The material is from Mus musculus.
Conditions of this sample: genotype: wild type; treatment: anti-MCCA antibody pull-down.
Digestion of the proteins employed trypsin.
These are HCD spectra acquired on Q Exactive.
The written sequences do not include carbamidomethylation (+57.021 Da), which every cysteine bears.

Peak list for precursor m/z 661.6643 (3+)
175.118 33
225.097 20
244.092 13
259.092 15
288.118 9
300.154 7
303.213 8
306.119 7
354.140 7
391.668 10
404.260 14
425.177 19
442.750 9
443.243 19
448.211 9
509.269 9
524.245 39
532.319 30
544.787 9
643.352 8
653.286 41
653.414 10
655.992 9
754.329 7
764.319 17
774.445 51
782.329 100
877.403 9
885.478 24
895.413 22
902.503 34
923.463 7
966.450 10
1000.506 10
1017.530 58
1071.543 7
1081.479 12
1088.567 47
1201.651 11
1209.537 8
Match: HSQ[+0.9840]AVEELADQLEQTKR 99%
Modifications: deamidation on Q3
Elemental formula: C82H135N25O32
Monoisotopic mass: 1981.9705 Da
Explained intensity: 97%
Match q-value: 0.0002
From protein: Myosin-9 (Myh9, Q8VDD5)
Residues whose order the peaks leave open: L12-E13
Identified fragments:
- y1, 175.118
- b2, 225.097
- internal-DQ, 244.092
- internal-EE, 259.092
- internal-SQ[+0.9840]A, 288.118
- internal-Q[+0.9840]AV, 300.154
- y2, 303.213
- b3, 354.140
- b7²⁺, 391.668
- y3, 404.260
- b4, 425.177
- y7-H2O²⁺, 442.750
- y7-NH3²⁺, 443.243
- b8²⁺, 448.211
- y8²⁺, 509.269
- b5, 524.245
- y4, 532.319
- y9²⁺, 544.787
- y5-H2O, 643.352
- b6, 653.286
- precursor-NH3³⁺, 655.992
- b7-H2O, 764.319
- y6, 774.445
- b7, 782.329
- b8-H2O, 877.403
- y7-NH3, 885.478
- b8, 895.413
- y7, 902.503
- y16²⁺, 923.463
- b9, 966.450
- y8-NH3, 1000.506
- y8, 1017.530
- y9-NH3, 1071.543
- b10, 1081.479
- y9, 1088.567
- y10, 1201.651
- b11, 1209.537